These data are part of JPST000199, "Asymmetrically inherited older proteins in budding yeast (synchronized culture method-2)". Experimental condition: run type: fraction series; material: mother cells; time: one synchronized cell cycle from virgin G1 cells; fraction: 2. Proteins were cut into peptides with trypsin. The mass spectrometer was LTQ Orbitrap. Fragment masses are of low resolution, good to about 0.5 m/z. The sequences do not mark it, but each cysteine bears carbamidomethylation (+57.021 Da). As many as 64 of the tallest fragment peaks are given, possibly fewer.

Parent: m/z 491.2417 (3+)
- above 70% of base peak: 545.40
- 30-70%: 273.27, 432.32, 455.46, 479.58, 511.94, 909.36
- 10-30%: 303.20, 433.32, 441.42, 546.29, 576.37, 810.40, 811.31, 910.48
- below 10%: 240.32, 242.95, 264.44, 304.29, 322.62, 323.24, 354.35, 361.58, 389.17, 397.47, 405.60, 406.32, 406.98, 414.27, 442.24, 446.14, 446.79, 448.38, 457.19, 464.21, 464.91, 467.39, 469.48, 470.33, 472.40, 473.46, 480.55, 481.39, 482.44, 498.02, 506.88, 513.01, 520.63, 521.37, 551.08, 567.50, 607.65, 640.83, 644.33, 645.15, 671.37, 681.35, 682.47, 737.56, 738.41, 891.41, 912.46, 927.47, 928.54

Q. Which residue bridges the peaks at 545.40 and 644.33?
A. Gap: 98.93 | Match: valine (V) | Residue mass: 99.07

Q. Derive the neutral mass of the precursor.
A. 1470.703 Da, found by subtracting 1.00728 from the m/z and multiplying the difference by 3.

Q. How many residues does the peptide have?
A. It has 12 residues.

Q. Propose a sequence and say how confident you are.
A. EKNPDDEVIEQR
ID confidence: 99%
Lower-ranked matches: none in contention

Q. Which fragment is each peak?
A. 273.27 = y4(2+), 303.20 = y2, 432.32 = y3, 433.32 = y3 isotope, 441.42 = a4, 455.46 = b8-H2O(2+), 464.21 = b8(2+), 469.48 = b4, 470.33 = b4 isotope, 511.94 = b9-H2O(2+), 545.40 = y4, 546.29 = y4 isotope, 576.37 = b10-H2O(2+), 644.33 = y5, 645.15 = y5 isotope, 810.40 = b7-H2O, 811.31 = b7-H2O isotope, 927.47 = b8

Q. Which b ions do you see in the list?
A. b4 and b8.